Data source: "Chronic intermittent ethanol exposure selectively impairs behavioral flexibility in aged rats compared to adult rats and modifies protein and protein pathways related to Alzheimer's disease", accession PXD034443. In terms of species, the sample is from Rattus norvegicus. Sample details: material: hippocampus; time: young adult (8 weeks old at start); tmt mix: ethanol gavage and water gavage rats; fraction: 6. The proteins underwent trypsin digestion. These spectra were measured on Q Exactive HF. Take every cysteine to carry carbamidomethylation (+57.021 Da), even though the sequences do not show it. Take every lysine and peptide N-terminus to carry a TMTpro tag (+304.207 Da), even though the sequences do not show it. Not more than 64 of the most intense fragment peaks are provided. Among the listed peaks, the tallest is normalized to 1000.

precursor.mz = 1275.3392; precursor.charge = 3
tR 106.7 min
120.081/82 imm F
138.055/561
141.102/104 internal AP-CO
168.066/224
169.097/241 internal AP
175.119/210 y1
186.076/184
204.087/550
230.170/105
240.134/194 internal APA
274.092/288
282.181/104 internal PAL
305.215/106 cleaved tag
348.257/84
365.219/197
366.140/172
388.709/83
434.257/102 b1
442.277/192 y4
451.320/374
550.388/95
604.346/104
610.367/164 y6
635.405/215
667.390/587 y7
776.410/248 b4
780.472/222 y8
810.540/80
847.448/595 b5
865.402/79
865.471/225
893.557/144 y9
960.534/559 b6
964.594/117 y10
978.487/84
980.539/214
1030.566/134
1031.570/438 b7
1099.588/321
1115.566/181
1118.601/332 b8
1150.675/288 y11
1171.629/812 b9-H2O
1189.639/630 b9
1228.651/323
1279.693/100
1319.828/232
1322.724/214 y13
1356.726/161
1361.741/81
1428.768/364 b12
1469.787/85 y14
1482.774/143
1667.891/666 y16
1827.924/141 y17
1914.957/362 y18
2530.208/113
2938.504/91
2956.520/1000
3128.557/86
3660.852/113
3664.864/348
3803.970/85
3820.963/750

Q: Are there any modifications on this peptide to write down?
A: No modification to report.

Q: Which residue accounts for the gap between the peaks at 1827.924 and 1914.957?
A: Here the gap is 87.033, a match for serine (S) with its residue mass of 87.032.

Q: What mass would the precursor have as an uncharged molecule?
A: Neutral mass = 3 × (m/z − 1.00728) = 3822.996 Da.

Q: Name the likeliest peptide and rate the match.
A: EVQDALASAPAAPALTVSCPTFGDWALLGPAPGLR, 0.99

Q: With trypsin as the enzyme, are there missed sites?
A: No site was missed.